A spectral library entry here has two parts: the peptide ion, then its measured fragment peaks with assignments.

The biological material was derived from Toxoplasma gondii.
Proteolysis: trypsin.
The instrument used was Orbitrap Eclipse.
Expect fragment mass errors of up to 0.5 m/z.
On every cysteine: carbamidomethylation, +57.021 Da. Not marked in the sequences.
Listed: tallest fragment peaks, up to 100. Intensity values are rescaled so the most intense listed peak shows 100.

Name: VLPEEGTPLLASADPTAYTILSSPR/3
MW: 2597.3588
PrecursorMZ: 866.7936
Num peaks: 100
120.1 33
136.1 23 Imm-Y
159.1 20
175.1 19 y1
185.2 44 a2
199.2 25
200.2 52
201.1 28
213.1 21
227.2 18
228.1 46
245.1 20
272.1 26 y2
326.2 21
327.2 30
339.3 19
341.1 23
345.3 21
359.2 21 y3
419.3 22
446.3 50 y4
447.3 18 y4 M+1
454.4 41
455.3 19
469.2 18
471.6 18
496.3 18
514.3 33
559.4 51 y5
560.4 41
574.2 22
575.4 21
603.6 42 y11^2
613.3 23
643.3 20
665.6 18
668.4 22
669.5 19
672.5 31 y6
677.2 18
687.6 20
688.5 18
693.7 20
698.5 27
700.4 21
706.4 33
708.3 25
710.7 21
724.4 26
726.4 28 b7
739.5 20
745.5 20
749.5 18
750.6 25
761.4 23
773.5 44 y7
774.5 28 y7 M+1
791.4 19
800.6 19
804.7 20
808.5 27
809.5 25
821.7 25
822.6 24
828.3 22
830.6 24
837.6 31
838.7 28
849.6 22
850.5 22
883.6 19
908.6 18 a9
936.6 52 y8 or b9
937.7 45
947.3 33
967.7 30
986.9 21
994.7 22
995.7 18
1007.6 24 y9
1041.0 21
1043.7 18
1044.5 27
1055.7 19
1102.5 20
1104.7 28
1108.6 26 y10
1118.7 22
1128.9 21
1137.2 90
1157.7 19
1168.7 39
1186.9 33
1187.6 19
1188.9 22
1205.8 100 y11
1206.8 69 y11 M+1
1207.8 36
1320.8 24 y12
1321.9 26
Confidence in the match: high, 99%

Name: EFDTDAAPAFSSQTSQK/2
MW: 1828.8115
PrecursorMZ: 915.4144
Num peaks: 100
147.1 3
217.1 4
231.2 7
249.2 6 a2
259.1 5
288.2 5
314.2 5
332.2 5
359.2 3
362.2 3
374.2 7 b3-18
392.2 3 b3
403.3 6
443.2 3
447.3 4
457.2 5
461.3 3
463.3 6 y4
474.3 5
475.2 6 b4-18
479.3 4
532.3 3
540.7 4
562.3 3
572.3 9
573.4 4
574.4 3
590.3 11 b5-18
591.3 5
603.3 7
608.4 4 b5
612.4 4
634.4 6
643.4 4
661.4 9 b6-18 or y6-17
662.4 3
663.5 3
678.4 7 y6
679.4 8 b6
701.5 4
719.6 5
731.5 3
732.4 8 b7-18
750.4 9 b7
751.5 5 b7 M+1
754.6 4
758.6 4
760.6 3
764.7 3
765.5 14 y7
766.5 5 y7 M+1
767.6 5
768.5 3
771.5 4
772.5 3
773.7 3
774.5 3
776.6 6
780.7 6
782.6 6
784.5 3
787.6 5
788.6 3
789.6 9
794.7 5
795.7 3
796.5 5
798.6 8
802.6 4
803.6 3
804.6 4
805.6 4
809.6 5
811.2 6
812.1 3
818.6 5
819.7 3
820.6 6
827.5 4
833.6 4
840.5 4
849.6 3
912.6 9 y8
964.7 8
965.7 9 y9-18
966.6 4
983.6 4 y9
1045.6 3
1047.6 3 b10-18
1062.7 6 y10-18
1063.7 6 y10-17
1080.7 100 y10
1081.7 40 y10 M+1
1082.6 4
1151.7 19 y11
1152.7 9 y11 M+1
1216.8 4
1222.8 10 y12
1223.8 4 y12 M+1
1337.8 5 y13
Confidence in the match: high, 99%

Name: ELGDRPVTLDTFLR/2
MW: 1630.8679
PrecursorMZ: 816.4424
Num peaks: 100
120.1 5 Imm-F
136.1 5
157.1 4
175.2 11 y1
185.1 12
215.2 4 a2
284.2 12
300.2 4 b3
311.2 4
312.2 4
329.1 5
383.2 5
418.2 4
440.3 8
509.4 6
536.4 37 y4
537.4 7 y4 M+1
553.5 4
561.3 4
571.4 12 b5
572.5 5 b5 M+1
589.3 5
590.5 4
593.7 3
599.5 6
600.9 4
608.2 4
609.6 34 y10^2
613.5 4
620.6 4
634.3 3
638.5 5
640.3 3
641.3 5
649.2 5
651.5 6
653.3 3
654.3 3
656.7 25
657.5 5
659.6 3
660.5 3
663.0 4
664.1 4
666.8 5
677.3 4
682.4 3
683.3 3
686.3 4
687.2 4
708.7 4
710.0 3
711.8 4
721.1 4
722.5 4
723.6 3
730.9 3
731.6 3
734.5 5
735.7 4
743.2 4
744.2 3
752.2 29 y13^2
759.6 4
764.6 4 y6
775.8 4
780.5 4
784.5 6
785.5 5
794.8 11
795.5 4
798.8 9
799.7 4
800.7 3
806.7 3
807.8 100 p-18^2
809.0 5
859.6 4
865.4 5
866.7 4
903.8 18
904.6 11
905.4 3
920.7 5
921.5 3
947.6 4 y8-17
991.6 7
992.6 5
1017.5 6
1018.4 6
1061.7 16 y9
1062.7 10 y9 M+1
1096.7 25 b10
1097.7 11 b10 M+1
1161.7 5
1162.6 4
1197.8 4 b11
1248.7 7
1249.7 9
1458.0 7 b13
Confidence in the match: high, 99%

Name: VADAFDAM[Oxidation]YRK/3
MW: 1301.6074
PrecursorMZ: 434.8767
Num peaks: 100
110.1 10
112.2 8
120.0 100 Imm-F
121.0 12
129.1 40 y1-18
130.1 20
136.0 32 Imm-Y
141.1 12
143.1 63 a2
147.1 18 y1
157.1 11
159.1 36
171.1 18 b2
173.1 8
175.1 20
178.1 24
185.1 9
187.1 51
191.2 20
213.2 9
219.1 11
221.2 17
222.1 9
225.2 10
226.1 12
232.1 8
244.2 15
249.2 8
252.1 8
253.3 8
258.1 18
263.2 11
270.1 8
286.0 15 b3
288.2 12
291.1 8
303.2 19 y2
310.7 20
322.3 11
327.2 9
328.3 8
329.5 19
334.2 18
342.6 15 y5^2
344.2 8
359.1 12
366.3 13
368.3 11
373.2 8
377.3 11
391.2 21
392.3 9
393.4 10
399.2 9
400.4 21 y6^2
402.3 8
404.6 10
405.4 19
409.5 8
417.4 21
418.2 12
419.1 10
420.3 14
421.4 8
426.4 9
441.8 37
454.6 8
466.4 13 y3
473.7 17 y7^2
474.4 8
475.9 10
477.4 29
488.1 9
492.3 11
493.2 10
509.6 20 y8^2
510.5 9
534.6 11
547.3 9
549.4 20
550.5 13
560.2 15
564.5 8
566.6 9
613.4 15 y4
620.4 38
621.4 11
657.4 11
667.3 12
684.5 29 y5
685.5 10 y5 M+1
735.4 46
736.4 28
754.5 10
782.5 9
799.5 35 y6
800.5 20 y6 M+1
882.5 25
883.6 12
947.5 10
Confidence in the match: high, 99%

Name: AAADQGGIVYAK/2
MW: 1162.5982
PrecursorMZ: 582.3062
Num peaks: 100
83.9 31
86.1 17 Imm-L/I
101.1 23
102.1 10
110.1 18
115.0 67 a2
129.1 31 y1-18
130.0 15
132.9 9
136.1 12 Imm-Y
141.1 17
143.1 100 b2
144.1 9
147.1 46 y1
159.1 15
169.1 20
175.1 14
187.1 19
200.1 10 y2-18
204.2 9
214.1 25 b3
218.1 29 y2
219.2 11
227.1 11
228.1 13
235.1 11
243.2 11
244.2 35
258.1 12
260.2 8
298.3 8
311.1 12 b4-18
327.2 12
329.2 14 b4
339.2 9
345.0 10
346.1 11
381.2 56 y3
382.2 13 y3 M+1
386.1 11
409.4 28
410.2 9
438.3 18
439.3 14
443.9 11
454.0 10
458.3 12
462.1 12
467.6 14
480.3 40 y4
481.3 16 y4 M+1
492.3 9
498.6 13
499.4 13
502.7 11
507.1 9
514.4 11
515.5 10
516.3 8
518.2 10
520.1 8
525.1 12
526.1 9
533.4 10
542.3 11
546.6 8
550.0 11
560.5 9
561.4 9
562.7 10
565.4 11
569.0 31
570.5 10
573.6 21
574.4 11
593.4 8 y5
600.5 9
642.5 9
650.4 25 y6
651.4 9 y6 M+1
652.5 10
655.6 10
672.5 9
680.1 30
694.3 8
707.5 89 y7
708.5 37 y7 M+1
709.4 11
774.5 10
802.5 13
804.6 9
818.5 31
819.6 12
835.6 30 y8
836.5 17 y8 M+1
936.6 10
950.6 39 y9
951.7 20 y9 M+1
1021.7 27 y10
1022.7 17 y10 M+1
Confidence in the match: high, 99%